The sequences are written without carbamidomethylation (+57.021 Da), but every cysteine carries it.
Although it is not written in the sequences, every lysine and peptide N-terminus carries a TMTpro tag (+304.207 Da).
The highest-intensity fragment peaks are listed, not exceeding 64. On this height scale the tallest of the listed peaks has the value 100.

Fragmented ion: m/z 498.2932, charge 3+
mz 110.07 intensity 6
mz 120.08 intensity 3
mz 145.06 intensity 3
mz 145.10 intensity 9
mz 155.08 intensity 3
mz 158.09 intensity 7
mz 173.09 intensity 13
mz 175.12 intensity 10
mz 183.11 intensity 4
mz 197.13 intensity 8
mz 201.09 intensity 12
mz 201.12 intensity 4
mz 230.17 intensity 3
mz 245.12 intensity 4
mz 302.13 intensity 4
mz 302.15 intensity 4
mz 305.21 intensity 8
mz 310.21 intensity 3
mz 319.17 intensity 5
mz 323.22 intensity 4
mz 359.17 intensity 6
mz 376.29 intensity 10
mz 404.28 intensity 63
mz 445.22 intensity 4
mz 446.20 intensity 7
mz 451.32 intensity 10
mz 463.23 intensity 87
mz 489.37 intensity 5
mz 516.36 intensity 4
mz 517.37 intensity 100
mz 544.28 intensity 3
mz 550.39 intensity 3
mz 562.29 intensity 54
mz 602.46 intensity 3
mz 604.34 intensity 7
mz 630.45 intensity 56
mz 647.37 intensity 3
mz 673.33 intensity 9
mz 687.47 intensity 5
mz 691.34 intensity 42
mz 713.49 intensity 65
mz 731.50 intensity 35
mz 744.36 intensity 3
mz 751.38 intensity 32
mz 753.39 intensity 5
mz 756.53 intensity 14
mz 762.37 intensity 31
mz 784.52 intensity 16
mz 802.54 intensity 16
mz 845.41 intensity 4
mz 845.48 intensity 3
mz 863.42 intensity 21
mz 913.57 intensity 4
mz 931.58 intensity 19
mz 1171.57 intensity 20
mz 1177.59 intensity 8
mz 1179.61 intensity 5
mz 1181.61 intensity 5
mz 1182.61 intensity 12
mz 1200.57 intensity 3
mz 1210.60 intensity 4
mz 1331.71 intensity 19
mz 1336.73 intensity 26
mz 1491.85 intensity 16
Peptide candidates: {"VILTAEVSGGSR": "99%"}
Modifications: only the fixed ones | Chemical formula: C58[13C]7H114N16[15N]2O21 | Backbone bonds with an ion: 9 of 11 | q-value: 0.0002 | From protein: Sortilin (Sort1, O54861) | Protein's organism: Rattus norvegicus | Observed mass: 1491.858 Da | Residues the ladder does not order: S8-G9, G10-S11
Annotated peaks: 145.06: internal SG | 145.10: internal TA-CO | 155.08: internal TA-H2O | 158.09: y1-NH3+ | 173.09: internal TA | 175.12: y1+ | 201.09: internal AE | 245.12: y2-NH3+ | 302.13: internal TAE | 302.15: y3-NH3+ | 305.21: whole tag | 319.17: y3+ | 359.17: y4-NH3+ | 376.29: a1+ | 404.28: b1+ | 445.22: y5-H2O+ | 446.20: y5-NH3+ | 463.23: y5+ | 489.37: a2+ | 517.37: b2+ | 544.28: y6-H2O+ | 562.29: y6+ | 602.46: a3+ | 630.45: b3+ | 673.33: y7-H2O+ | 691.34: y7+ | 713.49: b4-H2O+ | 731.50: b4+ | 744.36: y8-H2O+ | 762.37: y8+ | 784.52: b5-H2O+ | 802.54: b5+ | 845.41: y9-H2O+ | 863.42: y9+ | 913.57: b6-H2O+ | 931.58: b6+

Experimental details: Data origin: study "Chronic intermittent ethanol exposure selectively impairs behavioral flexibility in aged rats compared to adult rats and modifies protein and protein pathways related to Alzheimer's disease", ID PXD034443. The sample comes from Rattus norvegicus. The peptides result from digestion with trypsin. Instrument used: Q Exactive HF.